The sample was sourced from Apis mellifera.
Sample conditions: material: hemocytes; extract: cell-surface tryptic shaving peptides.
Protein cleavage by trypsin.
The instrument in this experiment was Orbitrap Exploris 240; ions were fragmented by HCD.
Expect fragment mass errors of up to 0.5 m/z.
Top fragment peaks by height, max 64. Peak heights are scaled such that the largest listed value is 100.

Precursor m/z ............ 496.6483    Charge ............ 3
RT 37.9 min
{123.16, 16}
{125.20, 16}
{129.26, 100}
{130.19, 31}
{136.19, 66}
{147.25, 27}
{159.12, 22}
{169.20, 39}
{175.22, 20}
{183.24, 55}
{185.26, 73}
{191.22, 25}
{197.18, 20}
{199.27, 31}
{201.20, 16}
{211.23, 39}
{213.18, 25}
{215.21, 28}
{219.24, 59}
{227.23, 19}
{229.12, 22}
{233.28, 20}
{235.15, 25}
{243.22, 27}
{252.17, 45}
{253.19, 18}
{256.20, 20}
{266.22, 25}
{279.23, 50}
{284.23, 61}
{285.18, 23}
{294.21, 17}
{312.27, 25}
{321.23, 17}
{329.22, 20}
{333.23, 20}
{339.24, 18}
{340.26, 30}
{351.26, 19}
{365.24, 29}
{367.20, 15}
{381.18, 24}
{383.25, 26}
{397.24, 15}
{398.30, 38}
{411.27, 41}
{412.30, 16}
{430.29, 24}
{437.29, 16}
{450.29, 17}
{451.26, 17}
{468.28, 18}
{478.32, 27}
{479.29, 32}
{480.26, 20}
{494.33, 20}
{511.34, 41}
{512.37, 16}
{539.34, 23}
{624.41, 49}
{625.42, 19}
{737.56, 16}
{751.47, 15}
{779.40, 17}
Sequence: VIKPLEALLINHK
How sure: very high
Mods: none | Chemical formula: C70H122N18O17 | Mass error: -0.3 ppm | Species: Apis mellifera | Precursor neutral mass: 1486.923 Da | Order taken from the database: V1-I2, K3-A7
What each peak is: {"y1": 147.25, "a2": 185.26, "b2": 213.18, "y4++": 256.20, "y2-H2O": 266.22, "y2": 284.23, "y3-NH3": 381.18, "y3": 398.30, "y4-NH3": 494.33, "y4": 511.34, "y4 isotope": 512.37, "y5": 624.41, "y5 isotope": 625.42, "y6": 737.56, "b7": 751.47}